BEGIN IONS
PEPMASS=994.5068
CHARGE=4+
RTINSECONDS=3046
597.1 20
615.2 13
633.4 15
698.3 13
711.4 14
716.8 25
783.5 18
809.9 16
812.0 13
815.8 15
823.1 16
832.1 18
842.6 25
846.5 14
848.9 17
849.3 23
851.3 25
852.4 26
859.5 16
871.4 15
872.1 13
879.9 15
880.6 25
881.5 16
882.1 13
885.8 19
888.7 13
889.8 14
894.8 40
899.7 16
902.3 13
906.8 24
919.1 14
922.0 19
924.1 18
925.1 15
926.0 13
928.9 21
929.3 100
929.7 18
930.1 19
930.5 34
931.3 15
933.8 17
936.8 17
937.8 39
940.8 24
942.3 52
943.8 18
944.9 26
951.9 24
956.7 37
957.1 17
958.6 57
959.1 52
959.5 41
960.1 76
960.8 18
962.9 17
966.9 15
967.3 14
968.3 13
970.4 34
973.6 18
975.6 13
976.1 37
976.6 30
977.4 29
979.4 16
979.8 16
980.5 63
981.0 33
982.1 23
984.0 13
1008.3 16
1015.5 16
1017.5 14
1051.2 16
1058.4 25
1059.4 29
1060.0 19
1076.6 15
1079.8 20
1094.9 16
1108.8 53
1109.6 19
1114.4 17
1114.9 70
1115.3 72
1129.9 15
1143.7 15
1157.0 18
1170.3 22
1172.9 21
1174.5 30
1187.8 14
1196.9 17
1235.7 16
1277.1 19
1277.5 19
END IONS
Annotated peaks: b6 at 633.4, y34^3+ at 1114.9
Suggested sequence: LTDESSPPPQQIQPVVAASATPEGVHTNGSATSSSLAITK selected as M+1
Confidence: 30%
Alternatives: LTDESSPPPQQ[Deamidated]IQPVVAASATPEGVHTNGSATSSSLAITK, 5%; LTDESSPPPQQIQPVVAASATPEGVHTN[Deamidated]GSATSSSLAITK, 5%; LTDESSPPPQ[Deamidated]QIQPVVAASATPEGVHTNGSATSSSLAITK, 5%
Measured neutral mass: 3973.998 Da (M+1 peak)

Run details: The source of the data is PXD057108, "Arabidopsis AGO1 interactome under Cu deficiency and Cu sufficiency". Sampled organism(s): Arabidopsis thaliana. Sample details: strain: Col-0; material: seedlings; time: 12 days growth; extract: Strep-Tactin affinity purification of TST-AGO1 complexes. Proteins were digested with trypsin. Spectra were recorded on Orbitrap Fusion using CID fragmentation. MS2 resolution: low (0.5 m/z tolerance).